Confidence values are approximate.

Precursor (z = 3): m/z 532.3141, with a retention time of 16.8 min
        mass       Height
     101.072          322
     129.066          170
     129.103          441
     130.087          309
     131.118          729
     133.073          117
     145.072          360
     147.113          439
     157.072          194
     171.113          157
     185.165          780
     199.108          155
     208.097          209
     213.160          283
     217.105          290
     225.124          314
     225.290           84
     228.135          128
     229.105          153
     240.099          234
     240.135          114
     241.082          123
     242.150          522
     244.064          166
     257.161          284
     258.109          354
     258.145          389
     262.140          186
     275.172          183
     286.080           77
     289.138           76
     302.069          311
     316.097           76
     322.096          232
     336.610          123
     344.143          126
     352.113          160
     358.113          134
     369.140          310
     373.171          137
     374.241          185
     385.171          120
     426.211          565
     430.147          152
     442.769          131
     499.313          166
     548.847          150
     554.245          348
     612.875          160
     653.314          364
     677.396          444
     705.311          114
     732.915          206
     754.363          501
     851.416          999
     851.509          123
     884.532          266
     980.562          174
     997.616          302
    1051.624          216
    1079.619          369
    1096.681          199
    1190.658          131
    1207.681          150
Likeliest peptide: LQEQVLSRPAVVQK 0.99
PTMs: none; Molecular formula: C70H123N21O21; Explained intensity: 33%; Backbone bonds with an ion: 8 of 13; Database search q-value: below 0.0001; Precursor neutral mass: 1593.920 Da; Order not fixed by the main ion series: L1-Q2, S7-V11
Interpreted peaks: 147.113 [y1] | 275.172 [y2] | 374.241 [y3] | 884.532 [y8] | 442.769 [y8^2+] | 997.616 [y9] | 499.313 [y9^2+] | 1096.681 [y10] | 548.847 [y10^2+] | 612.875 [y11^2+] | 677.396 [y12^2+] | 242.150 [b2] | 129.103 [y1-18] | 130.087 [y1-17] | 257.161 [y2-18] | 258.145 [y2-17] | 732.915 [y13-17^2+] | 225.124 [b2-17] | 101.072 [Imm-Q]

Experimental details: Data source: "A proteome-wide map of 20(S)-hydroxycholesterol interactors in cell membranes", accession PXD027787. Organism: Mus musculus. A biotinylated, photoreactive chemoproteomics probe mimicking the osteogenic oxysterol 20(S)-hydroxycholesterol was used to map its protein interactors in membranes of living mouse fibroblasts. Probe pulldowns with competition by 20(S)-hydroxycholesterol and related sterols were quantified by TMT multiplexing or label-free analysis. Sample details: strain: NIH3T3; material: cell lysate; extract: biotinylated 20(S)-hydroxycholesterol probe pulldown. Peptides were produced with trypsin as the protease. Fragmentation technique: HCD.